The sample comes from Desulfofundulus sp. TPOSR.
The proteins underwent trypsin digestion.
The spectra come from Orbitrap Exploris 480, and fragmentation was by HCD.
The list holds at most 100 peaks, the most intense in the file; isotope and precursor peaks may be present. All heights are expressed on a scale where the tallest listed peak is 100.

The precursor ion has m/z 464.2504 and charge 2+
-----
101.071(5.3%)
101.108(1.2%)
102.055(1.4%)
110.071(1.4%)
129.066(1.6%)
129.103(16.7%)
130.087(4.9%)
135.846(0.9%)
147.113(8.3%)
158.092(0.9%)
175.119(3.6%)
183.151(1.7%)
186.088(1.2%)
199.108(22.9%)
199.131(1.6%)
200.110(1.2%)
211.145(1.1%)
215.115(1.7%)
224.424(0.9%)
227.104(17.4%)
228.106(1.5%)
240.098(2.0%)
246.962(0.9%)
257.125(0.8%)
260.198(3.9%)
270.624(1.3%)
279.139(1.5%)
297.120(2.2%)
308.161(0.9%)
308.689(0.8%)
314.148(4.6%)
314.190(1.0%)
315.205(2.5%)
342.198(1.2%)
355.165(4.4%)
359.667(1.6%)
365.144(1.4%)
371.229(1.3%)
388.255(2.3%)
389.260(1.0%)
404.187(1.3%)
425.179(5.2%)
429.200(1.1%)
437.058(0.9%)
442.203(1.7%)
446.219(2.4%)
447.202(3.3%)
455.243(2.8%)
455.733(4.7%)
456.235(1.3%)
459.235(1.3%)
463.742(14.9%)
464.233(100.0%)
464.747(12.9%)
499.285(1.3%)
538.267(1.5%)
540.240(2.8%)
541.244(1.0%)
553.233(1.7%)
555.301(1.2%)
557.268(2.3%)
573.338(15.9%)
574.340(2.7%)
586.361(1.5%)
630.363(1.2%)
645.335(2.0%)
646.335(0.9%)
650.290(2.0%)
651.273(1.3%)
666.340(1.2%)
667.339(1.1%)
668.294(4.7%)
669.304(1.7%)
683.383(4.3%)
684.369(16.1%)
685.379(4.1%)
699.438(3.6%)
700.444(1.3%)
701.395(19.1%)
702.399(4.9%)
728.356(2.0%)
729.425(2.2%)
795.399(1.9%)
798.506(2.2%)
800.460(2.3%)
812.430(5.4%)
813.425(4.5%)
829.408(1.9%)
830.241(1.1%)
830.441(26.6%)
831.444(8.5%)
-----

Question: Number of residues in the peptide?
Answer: 8 residues long.

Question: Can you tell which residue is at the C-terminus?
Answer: K (lysine).

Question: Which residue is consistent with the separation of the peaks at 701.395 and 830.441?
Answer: The interval measures 129.046 and matches glutamate (E), residue mass 129.043.

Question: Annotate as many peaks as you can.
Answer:
y1: 147.113
y2: 260.198
y3: 388.255
y5: 573.338
y6: 701.395
y7: 830.441
b2: 227.104
b3: 355.165
b5: 540.240
b6: 668.294
y1-H2O: 129.103
y1-NH3: 130.087
y3-NH3: 371.229
y4-NH3: 499.285
y6-NH3: 684.369
y7-H2O: 812.430
b6-H2O: 650.290
b6-NH3: 651.273
a2: 199.108
p-H2O++: 455.243
p-NH3++: 455.733
int. QG-CO: 158.092
int. QG: 186.088
int. QQ: 257.125
int. QGQ: 314.148
int. QGQQ: 442.203
imm Q: 101.071
imm K: 101.108
imm E: 102.055
a2 isotope: 200.110
b2 isotope: 228.106
y3 isotope: 389.260
p-NH3++ isotope: 456.235
b5 isotope: 541.244
y5 isotope: 574.340
y6-NH3 isotope: 685.379
y6 isotope: 702.399
y7 isotope: 831.444

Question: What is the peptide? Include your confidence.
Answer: PEQGQQIK (0.99)

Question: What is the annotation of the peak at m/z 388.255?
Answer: The signal at m/z 388.255 corresponds to y3, namely the last 3 residues (QIK), charge 1+.

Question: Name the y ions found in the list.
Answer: y1, y2, y3, y5, y6 and y7.

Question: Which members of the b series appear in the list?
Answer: b2, b3, b5 and b6.

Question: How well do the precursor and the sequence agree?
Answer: The theoretical m/z is 464.2483, which gives an error of +4.4 ppm.